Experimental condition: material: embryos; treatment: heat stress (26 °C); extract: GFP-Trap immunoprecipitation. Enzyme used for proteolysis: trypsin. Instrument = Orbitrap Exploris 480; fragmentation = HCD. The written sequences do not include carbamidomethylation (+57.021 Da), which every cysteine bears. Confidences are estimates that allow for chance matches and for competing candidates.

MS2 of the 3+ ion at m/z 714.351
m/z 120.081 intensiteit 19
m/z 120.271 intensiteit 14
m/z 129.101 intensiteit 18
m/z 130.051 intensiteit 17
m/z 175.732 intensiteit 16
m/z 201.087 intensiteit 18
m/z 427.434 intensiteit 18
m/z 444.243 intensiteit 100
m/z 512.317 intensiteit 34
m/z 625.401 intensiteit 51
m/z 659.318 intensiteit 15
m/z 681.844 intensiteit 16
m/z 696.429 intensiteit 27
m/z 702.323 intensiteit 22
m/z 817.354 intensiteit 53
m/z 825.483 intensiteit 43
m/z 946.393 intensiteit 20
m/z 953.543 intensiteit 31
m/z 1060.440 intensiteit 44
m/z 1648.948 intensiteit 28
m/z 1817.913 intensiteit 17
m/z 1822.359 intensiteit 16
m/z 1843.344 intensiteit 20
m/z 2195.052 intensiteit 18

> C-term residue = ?
The residue is lysine (K).

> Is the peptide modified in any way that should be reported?
No, none to report.

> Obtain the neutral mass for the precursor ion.
Subtract 1.00728 from the m/z and multiply the result by 3: 2140.031 Da.

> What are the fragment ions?
y1-H2O = 129.10, AE internal = 201.09, y4 = 444.24, b5 = 512.32, b6 = 625.40, b7 = 696.43, y6 = 702.32, y7 = 817.35, b8 = 825.48, y8 = 946.39, b9 = 953.54, y9 = 1060.44

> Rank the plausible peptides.
KAALQIAEQQNEDEEPAEK [confident, 99%]

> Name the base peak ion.
That peak, m/z 444.243, is y4: the last 4 residues (PAEK), charge 1+.

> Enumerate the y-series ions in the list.
y4, y6, y7, y8 and y9.

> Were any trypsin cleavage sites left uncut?
Missed cleavage count: 1; located after K1.

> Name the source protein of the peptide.
Lon protease homolog, mitochondrial (lonp-1, O44952), residues 712 to 730.